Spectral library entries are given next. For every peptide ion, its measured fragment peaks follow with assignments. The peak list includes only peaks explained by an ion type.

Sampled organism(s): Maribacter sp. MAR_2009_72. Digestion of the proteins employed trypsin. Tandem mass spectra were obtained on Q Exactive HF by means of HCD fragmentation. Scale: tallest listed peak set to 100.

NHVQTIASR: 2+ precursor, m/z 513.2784
• add_peak(86.097, 8) imm. L/I
• add_peak(110.071, 23) imm. H
• add_peak(175.119, 13) y1+
• add_peak(235.082, 53) b2-NH3+
• add_peak(252.109, 100) b2+
• add_peak(351.178, 23) b3+
• add_peak(456.254, 35) y8++
• add_peak(504.766, 40) precursor-NH3++
• add_peak(547.318, 20) y5+
• add_peak(658.346, 12) y6-NH3+
• add_peak(675.379, 81) y6+
• add_peak(774.440, 75) y7+
Estimated confidence: confident, 99%

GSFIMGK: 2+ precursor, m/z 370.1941
• add_peak(60.045, 4) imm. S
• add_peak(84.081, 22) imm. K-NH3
• add_peak(86.097, 81) imm. L/I
• add_peak(104.053, 6) imm. M
• add_peak(117.066, 37) a2+
• add_peak(120.081, 100) imm. F
• add_peak(129.102, 28) y1-H2O+
• add_peak(130.086, 9) y1-NH3+
• add_peak(145.061, 33) b2+
• add_peak(147.113, 19) y1+
• add_peak(186.124, 9) y2-H2O+
• add_peak(187.108, 4) y2-NH3+
• add_peak(204.134, 57) y2+
• add_peak(217.135, 6) int IM-CO
• add_peak(233.165, 27) int FI-CO
• add_peak(245.132, 4) int IM
• add_peak(261.159, 12) int FI
• add_peak(274.119, 13) b3-H2O+
• add_peak(292.132, 5) b3+
• add_peak(298.167, 9) y5++
• add_peak(335.174, 80) y3+
• add_peak(361.188, 10) precursor-H2O++
• add_peak(448.258, 52) y4+
• add_peak(595.330, 21) y5+
Estimated confidence: confident, 99%

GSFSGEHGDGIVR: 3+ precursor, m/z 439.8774
• add_peak(110.071, 67) imm. H
• add_peak(117.066, 19) a2+
• add_peak(120.081, 100) imm. F
• add_peak(145.060, 15) b2+
• add_peak(158.092, 16) y1-NH3+
• add_peak(175.118, 70) y1+
• add_peak(377.202, 38) y7++
• add_peak(444.296, 18) y4+
• add_peak(470.236, 16) y9++
• add_peak(513.751, 55) y10++
• add_peak(587.283, 19) y11++
• add_peak(616.338, 38) y6+
Estimated confidence: confident, 99%

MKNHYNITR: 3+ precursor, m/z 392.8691
• add_peak(84.081, 100) imm. K-NH3
• add_peak(86.097, 25) imm. L/I
• add_peak(87.055, 10) imm. N
• add_peak(104.053, 53) imm. M
• add_peak(110.071, 14) imm. H
• add_peak(136.076, 83) imm. Y
• add_peak(175.119, 17) y1+
• add_peak(276.166, 12) y2+
• add_peak(389.249, 14) y3+
• add_peak(402.208, 11) y6++
• add_peak(459.230, 10) y7++
• add_peak(503.293, 27) y4+
• add_peak(511.243, 10) b4+
• add_peak(514.767, 15) y8-NH3++
• add_peak(523.279, 20) y8++
• add_peak(666.356, 26) y5+
• add_peak(803.408, 14) y6+
• add_peak(917.448, 9) y7+
Estimated confidence: confident, 99%

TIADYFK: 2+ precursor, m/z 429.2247
• add_peak(74.061, 15) a1+
• add_peak(84.081, 15) imm. K-NH3
• add_peak(86.097, 96) imm. L/I
• add_peak(88.040, 5) imm. D
• add_peak(120.081, 20) imm. F
• add_peak(129.102, 16) y1-H2O+
• add_peak(130.086, 11) y1-NH3+
• add_peak(136.076, 28) imm. Y
• add_peak(147.112, 12) y1+
• add_peak(187.144, 100) a2+
• add_peak(197.129, 13) b2-H2O+
• add_peak(215.140, 25) b2+
• add_peak(294.180, 10) y2+
• add_peak(350.135, 9) int ADY
• add_peak(457.245, 8) y3+
• add_peak(643.309, 16) y5+
Estimated confidence: probable, 95%